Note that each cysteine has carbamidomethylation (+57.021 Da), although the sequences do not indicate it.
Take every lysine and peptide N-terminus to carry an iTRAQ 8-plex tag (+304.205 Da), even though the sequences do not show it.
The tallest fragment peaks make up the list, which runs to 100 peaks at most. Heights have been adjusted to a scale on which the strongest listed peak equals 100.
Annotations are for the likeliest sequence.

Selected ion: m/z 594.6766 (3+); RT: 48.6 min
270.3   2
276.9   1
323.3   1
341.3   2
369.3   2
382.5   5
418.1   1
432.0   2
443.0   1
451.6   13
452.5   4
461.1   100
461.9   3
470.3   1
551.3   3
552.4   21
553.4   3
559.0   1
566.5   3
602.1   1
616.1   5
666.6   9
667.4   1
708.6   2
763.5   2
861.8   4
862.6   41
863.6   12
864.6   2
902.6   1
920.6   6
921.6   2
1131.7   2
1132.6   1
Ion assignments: b4++ = 382.5; y1 or y6-H2O++ = 451.6; y6++ = 461.1; y2 = 552.4; y2 iso1 = 553.4; b8++ = 566.5; b9++ = 616.1; b3 or b10++ = 666.6; y4 = 708.6; b4 = 763.5; b5 = 862.6; b5 iso1 = 863.6; y6 = 920.6; y6 iso1 = 921.6; b8 = 1131.7; b8 iso1 = 1132.6
Leading candidate: VFDPVPDGVTK
Probability: 0.99
Elemental formula: C68[13C]14H132N18[15N]2O23
Theoretical neutral mass: 1781.0185 Da
Error: -5.9 ppm
Bond coverage: 5 of 10
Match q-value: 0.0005
From protein: ATP-dependent RNA helicase A (Dhx9, A0A8I6ABZ7)

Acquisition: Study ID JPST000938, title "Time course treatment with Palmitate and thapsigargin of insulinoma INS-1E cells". The sample analysed here came from Rattus rattus. The sample: material: INS-1E insulinoma cells; strain: INS-1E. Protein digestion was performed with trypsin. Instrument used: LTQ Orbitrap Velos. Fragmentation used: CID. Low-resolution MS/MS; allow 0.5 m/z on fragment masses.